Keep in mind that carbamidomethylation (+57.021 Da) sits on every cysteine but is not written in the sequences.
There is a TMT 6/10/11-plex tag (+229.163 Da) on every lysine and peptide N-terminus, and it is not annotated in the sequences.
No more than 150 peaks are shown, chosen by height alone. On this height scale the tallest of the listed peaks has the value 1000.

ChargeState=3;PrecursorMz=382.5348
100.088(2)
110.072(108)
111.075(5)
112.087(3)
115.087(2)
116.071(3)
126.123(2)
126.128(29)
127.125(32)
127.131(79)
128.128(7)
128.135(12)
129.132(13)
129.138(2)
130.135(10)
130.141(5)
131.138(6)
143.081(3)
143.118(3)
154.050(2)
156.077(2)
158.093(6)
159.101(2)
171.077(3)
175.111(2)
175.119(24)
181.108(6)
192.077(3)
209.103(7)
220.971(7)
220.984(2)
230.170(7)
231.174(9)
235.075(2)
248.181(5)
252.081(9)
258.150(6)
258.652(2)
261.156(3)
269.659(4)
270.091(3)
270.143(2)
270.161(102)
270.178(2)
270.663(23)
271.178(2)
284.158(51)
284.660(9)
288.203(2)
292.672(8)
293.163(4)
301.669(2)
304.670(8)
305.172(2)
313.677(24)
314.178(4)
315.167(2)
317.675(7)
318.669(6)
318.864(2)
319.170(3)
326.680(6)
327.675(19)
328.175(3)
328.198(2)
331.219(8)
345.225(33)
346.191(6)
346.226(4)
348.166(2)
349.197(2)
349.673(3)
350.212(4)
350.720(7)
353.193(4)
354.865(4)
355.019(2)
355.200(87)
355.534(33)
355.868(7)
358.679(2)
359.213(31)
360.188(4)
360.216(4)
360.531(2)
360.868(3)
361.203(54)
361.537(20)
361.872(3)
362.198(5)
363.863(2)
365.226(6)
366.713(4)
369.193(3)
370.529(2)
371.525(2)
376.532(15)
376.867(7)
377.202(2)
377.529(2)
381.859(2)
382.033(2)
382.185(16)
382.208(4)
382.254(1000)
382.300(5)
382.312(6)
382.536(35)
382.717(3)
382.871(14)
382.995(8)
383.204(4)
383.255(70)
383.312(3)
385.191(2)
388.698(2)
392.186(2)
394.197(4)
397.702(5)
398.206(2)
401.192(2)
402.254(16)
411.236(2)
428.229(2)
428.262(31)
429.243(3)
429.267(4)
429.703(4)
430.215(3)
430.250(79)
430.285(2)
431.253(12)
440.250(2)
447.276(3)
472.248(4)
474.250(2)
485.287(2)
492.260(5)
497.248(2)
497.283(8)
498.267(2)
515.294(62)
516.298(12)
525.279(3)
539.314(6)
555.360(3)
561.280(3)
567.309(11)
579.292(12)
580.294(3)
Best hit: EAHSM(ox)GIR [99%]
Modifications: oxidation on M5 | Monoisotopic mass: 1144.5862 Da | Precursor mass error: -3.1 ppm | Intensity explained: 38% | Backbone bonds with an ion: 7 of 7 | From protein: Aminodeoxyfutalosine synthase (mqnE, A0ABX6NH75) | Location: 208-215 | Taxon: Oceanidesulfovibrio marinus | Neutral mass: 1144.583 Da | Stretches of unproven order: none
Ions assigned:
- y1, 175.119
- y2, 288.203
- y3, 345.225
- y4, 492.260
- y5, 579.292
- y6²⁺, 358.679
- y7²⁺, 394.197
- b1, 359.213
- b2, 430.250
- b3, 567.309
- b3²⁺, 284.158
- b4²⁺, 327.675
- b5²⁺, 401.192
- b6²⁺, 429.703
- y1-NH3, 158.093
- y2-NH3, 271.178
- y3-NH3, 328.198
- y4-CH4SO, 428.262
- y4-H2O, 474.250
- y5-CH4SO, 515.294
- y5-H2O, 561.280
- y6-CH4SO²⁺, 326.680
- y6-H2O²⁺, 349.673
- y7-CH4SO²⁺, 362.198
- y7-H2O²⁺, 385.191
- b4-H2O²⁺, 318.669
- b5-H2O²⁺, 392.186
- a1, 331.219
- a2, 402.254
- a3, 539.314
- parent-CH4SO³⁺, 361.203
- parent-H2O³⁺, 376.532
- parent³⁺, 382.536
- internal-AH-CO, 181.108
- internal-AH, 209.103
- internal-SM(ox), 235.075
- H immonium, 110.072
- R-NH3 immonium, 112.087
- intact tag, 230.170
- reporter, 126.123
- reporter, 126.128
- reporter, 127.125
- reporter, 127.131
- reporter, 128.128
- reporter, 128.135
- reporter, 129.132
- reporter, 129.138
- reporter, 130.135
- reporter, 130.141
- reporter, 131.138
- H immonium iso1, 111.075
- b3²⁺ iso1, 284.660
- b4-H2O²⁺ iso1, 319.170
- b4²⁺ iso1, 328.175
- y3 iso1, 346.226
- b1 iso1, 360.216
- parent-CH4SO³⁺ iso1, 361.537
- parent-CH4SO³⁺ iso2, 361.872
- parent-H2O³⁺ iso1, 376.867
- parent-H2O³⁺ iso2, 377.202
- parent³⁺ iso1, 382.871
- parent³⁺ iso2, 383.204
- y4-CH4SO iso1, 429.267
- b2 iso1, 431.253
- y5-CH4SO iso1, 516.298
- y5 iso1, 580.294

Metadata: Biological source: Oceanidesulfovibrio marinus. Recorded for this sample: run type: fraction series; strain: CS1; material: cells. The peptides result from digestion with trypsin. Recorded with HCD fragmentation (instrument: Q Exactive Plus).